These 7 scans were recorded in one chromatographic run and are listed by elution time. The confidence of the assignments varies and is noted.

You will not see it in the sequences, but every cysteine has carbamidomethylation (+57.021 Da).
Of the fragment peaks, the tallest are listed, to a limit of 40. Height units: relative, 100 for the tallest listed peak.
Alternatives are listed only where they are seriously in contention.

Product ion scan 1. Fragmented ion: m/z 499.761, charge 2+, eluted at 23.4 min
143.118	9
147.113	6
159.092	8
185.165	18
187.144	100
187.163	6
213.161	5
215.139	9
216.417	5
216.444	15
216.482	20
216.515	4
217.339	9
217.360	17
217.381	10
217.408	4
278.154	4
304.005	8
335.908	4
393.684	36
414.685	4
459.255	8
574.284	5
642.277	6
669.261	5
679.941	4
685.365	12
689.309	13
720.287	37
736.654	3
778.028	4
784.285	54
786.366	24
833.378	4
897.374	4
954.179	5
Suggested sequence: VIPDDGPASK, high
Bonds covered: 5 of 9 | Protein's organism: Danio rerio | Stretches of unproven order: V1-I2, G6-S9
Ion assignments: y1 (147.113), a2 (185.165), b2 (213.161), y8^2 (393.684), y5 (459.255), y6 (574.284), y7 (689.309), y8 (786.366)

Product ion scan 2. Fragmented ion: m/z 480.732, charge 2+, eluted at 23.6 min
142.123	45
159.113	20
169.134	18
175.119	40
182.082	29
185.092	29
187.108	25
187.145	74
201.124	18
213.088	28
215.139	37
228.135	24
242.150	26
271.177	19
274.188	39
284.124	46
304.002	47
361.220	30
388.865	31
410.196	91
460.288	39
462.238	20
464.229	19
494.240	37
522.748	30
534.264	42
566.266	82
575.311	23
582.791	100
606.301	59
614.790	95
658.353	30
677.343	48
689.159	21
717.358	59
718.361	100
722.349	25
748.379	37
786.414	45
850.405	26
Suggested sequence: DPAAAAGMTR, high
Bonds covered: 5 of 9 | Protein's organism: Danio rerio | Stretches of unproven order: D1-P2, G7-T9
Ion assignments: y1 (175.119), a2 (185.092), b2 (213.088), b3 (284.124), y4 (464.229), y6 (606.301), y7 (677.343), y8 (748.379)
Likely also present: LTPSGHQM[+15.9949]DVSVR [z=3] - b2 (215.139), y2 (274.188), y3 (361.220), y4 (460.288), y6 (722.349), y7 (850.405)

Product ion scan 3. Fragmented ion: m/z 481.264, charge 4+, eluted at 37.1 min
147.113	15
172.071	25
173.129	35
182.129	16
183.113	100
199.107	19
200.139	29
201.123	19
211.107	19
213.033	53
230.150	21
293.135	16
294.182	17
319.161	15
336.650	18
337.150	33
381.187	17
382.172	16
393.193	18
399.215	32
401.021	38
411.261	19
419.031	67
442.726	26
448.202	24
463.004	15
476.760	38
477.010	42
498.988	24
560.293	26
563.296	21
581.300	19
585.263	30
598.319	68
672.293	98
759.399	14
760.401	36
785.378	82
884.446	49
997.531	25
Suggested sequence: QVGNVTKPTIVISHEGDK, high
Bonds covered: 9 of 17 | Protein's organism: Danio rerio | Stretches of unproven order: Q1-K7, P8-T9, G16-D17
Ion assignments: y1 (147.113), internal GN (172.071), internal VT-CO (173.129), internal VT-H2O (183.113), internal PT (199.107), a2 (200.139), internal VT (201.123), b2-NH3 (211.107), internal TK (230.150), y5^2 (293.135), y3 (319.161), y6^2 (336.650), b4-H2O (381.187), b4-NH3 (382.172), y7^2 (393.193), y11^3 (399.215), internal PTIV (411.261), y8^2 (442.726), y4 (448.202), prec-H2O^4 (476.760), prec-NH3^4 (477.010), b6-H2O (581.300), y5 (585.263), y11^2 (598.319), y6 (672.293), y7 (785.378), y8 (884.446), y9 (997.531)

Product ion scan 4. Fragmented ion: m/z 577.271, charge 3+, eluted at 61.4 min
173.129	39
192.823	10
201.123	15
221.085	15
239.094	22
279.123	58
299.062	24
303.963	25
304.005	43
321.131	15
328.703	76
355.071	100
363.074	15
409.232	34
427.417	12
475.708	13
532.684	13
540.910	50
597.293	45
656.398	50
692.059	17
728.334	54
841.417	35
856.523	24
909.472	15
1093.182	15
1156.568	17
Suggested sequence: SSENGVDTVIMGMPHR, fairly high
Bonds covered: 5 of 15 | Protein's organism: Danio rerio | Stretches of unproven order: S1-V6, D7-V9, G12-M13, P14-R16
Ion assignments: y3 (409.232), y5 (597.293), y6 (728.334), y7 (841.417), y10 (1156.568)

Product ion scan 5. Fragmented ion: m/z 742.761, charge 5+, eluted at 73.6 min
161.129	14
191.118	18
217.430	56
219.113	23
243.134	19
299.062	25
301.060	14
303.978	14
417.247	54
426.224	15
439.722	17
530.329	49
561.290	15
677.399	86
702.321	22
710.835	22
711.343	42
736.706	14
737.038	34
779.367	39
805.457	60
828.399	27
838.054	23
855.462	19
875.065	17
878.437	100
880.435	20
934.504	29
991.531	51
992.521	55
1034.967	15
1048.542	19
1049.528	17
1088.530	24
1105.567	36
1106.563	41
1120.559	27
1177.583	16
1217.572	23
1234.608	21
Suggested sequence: FKLEPPTGDELPARDFDPGQDTYQHPPADGSALK, low
Ion assignments: y23^3 (828.399), y9 (855.462), y10 (992.521), y11 (1120.559)

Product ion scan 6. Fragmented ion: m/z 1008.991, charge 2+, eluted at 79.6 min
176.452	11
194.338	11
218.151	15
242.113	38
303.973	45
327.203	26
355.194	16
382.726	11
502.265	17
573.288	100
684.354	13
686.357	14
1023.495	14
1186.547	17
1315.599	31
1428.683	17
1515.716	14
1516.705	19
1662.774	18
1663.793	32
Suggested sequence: SPGIFSLENEEQLPEEAK, fairly high
Bonds covered: 8 of 17 | Protein's organism: Danio rerio | Stretches of unproven order: S1-G3, N9-L13, P14-E16, A17-K18
Ion assignments: y2 (218.151), b3 (242.113), a4 (327.203), b4 (355.194), b5 (502.265), y5 (573.288), y10 (1186.547), y11 (1315.599), y12 (1428.683), y13 (1515.716), y14 (1662.774)

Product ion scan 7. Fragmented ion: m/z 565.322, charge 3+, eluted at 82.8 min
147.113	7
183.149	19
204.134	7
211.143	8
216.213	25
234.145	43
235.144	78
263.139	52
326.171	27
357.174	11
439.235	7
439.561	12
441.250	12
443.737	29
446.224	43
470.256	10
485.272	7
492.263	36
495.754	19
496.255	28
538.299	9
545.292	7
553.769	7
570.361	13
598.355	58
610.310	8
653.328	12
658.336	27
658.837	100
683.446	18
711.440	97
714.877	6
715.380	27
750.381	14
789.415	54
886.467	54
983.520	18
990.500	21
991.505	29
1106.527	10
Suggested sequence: KLDAGILPPPFVPDSK, high
Bonds covered: 9 of 15 | Protein's organism: Danio rerio | Stretches of unproven order: K1-G5, P10-F11, P13-D14
Ion assignments: y1 (147.113), internal LP-CO (183.149), internal LP (211.143), y2 (234.145), internal LDAG (357.174), internal PPPF (439.235), internal PPFV (441.250), y8^2 (443.737), y4 (446.224), b5 (485.272), y9^2 (492.263), internal PPPFV (538.299), y5 (545.292), a6 (570.361), b6 (598.355), internal PPFVPD (653.328), a7 (683.446), b7 (711.440), y7 (789.415), y8 (886.467), y9 (983.520)

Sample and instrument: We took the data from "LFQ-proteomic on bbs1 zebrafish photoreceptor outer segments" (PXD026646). The sample was sourced from Danio rerio. Study of the role of Bbs1/BBSome in zebrafish photoreceptor outer segment protein composition. Outer segments were mechanically isolated and sucrose-gradient enriched from adult (5 month) zygotic bbs1 mutants and wild-type sibling controls (4 pooled samples each) and analysed by label-free quantitative proteomics. Sample details: material: photoreceptor outer segments (retina); genotype: wild type sibling; time: adult, 5 months; extract: sucrose gradient enriched outer segments. Enzyme: trypsin. Instrument used: Q Exactive HF. Fragmentation used: HCD.